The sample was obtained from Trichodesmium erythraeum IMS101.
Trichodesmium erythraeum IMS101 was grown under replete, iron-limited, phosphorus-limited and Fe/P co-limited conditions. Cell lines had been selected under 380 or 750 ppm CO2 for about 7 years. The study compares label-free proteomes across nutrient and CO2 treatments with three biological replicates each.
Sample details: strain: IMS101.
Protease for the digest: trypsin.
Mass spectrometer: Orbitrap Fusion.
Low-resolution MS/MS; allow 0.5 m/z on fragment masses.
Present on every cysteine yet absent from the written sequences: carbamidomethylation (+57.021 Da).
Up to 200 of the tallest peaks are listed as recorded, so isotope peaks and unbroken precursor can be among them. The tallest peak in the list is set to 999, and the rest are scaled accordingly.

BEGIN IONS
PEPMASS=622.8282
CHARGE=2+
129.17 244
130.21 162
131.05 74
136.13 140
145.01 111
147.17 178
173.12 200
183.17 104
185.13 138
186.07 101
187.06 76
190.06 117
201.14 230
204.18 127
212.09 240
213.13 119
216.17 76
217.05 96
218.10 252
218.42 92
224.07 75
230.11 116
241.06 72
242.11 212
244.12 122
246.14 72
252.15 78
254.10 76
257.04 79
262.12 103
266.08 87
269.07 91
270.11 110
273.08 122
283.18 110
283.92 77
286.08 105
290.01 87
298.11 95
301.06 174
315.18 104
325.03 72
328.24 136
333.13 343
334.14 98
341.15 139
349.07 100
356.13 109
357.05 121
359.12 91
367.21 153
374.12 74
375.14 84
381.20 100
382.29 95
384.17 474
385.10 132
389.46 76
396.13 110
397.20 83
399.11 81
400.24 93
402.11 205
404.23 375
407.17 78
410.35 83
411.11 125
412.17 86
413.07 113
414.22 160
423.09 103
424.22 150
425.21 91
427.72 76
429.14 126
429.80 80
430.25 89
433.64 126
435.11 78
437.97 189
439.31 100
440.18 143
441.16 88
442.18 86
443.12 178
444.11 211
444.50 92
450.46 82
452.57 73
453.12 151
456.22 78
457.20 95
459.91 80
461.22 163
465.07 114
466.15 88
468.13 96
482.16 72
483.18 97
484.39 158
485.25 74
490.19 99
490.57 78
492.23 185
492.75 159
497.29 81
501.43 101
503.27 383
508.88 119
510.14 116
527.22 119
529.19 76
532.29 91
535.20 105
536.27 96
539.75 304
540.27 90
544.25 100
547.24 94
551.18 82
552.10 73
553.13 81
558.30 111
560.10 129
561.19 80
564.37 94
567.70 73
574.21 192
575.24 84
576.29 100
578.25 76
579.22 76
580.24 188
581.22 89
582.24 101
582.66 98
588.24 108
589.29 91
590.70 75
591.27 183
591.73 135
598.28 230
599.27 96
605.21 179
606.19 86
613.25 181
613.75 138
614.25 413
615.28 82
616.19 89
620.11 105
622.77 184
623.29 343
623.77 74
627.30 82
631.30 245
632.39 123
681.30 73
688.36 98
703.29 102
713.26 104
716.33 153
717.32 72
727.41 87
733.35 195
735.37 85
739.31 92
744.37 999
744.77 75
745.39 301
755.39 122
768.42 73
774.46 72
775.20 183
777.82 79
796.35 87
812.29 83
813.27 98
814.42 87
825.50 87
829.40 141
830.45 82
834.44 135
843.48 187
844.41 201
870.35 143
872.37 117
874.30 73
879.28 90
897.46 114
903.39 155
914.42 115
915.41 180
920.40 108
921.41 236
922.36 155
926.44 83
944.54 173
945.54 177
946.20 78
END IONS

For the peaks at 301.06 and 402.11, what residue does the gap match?
They sit 101.05 apart, and that matches threonine (T) (residue mass 101.05).

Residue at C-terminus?
Lysine, written K.

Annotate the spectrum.
147.17 [y1 +K] | 218.10 [y2 +A] | 333.13 [y3 +D] | 404.23 [y4 +A] | 503.27 [y5 +V] | 631.30 [y6 +Q] | 744.37 [y7 +I] | 843.48 [y8 +V] | 944.54 [y9 +T] | 301.06 [b3 +DGQ] | 402.11 [b4 +T] | 384.17 [b4-H2O] | 483.18 [b5-H2O] | 145.01 [a2] | 273.08 [a3] | 374.12 [a4] | 613.75 [p-H2O²⁺] | 632.39 [y6 13C]

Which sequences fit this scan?
DGQTVIQVADAK
Est. probability: 0.99

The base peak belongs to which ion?
m/z 744.37 represents y7, namely the last 7 residues (IQVADAK), charge 1+.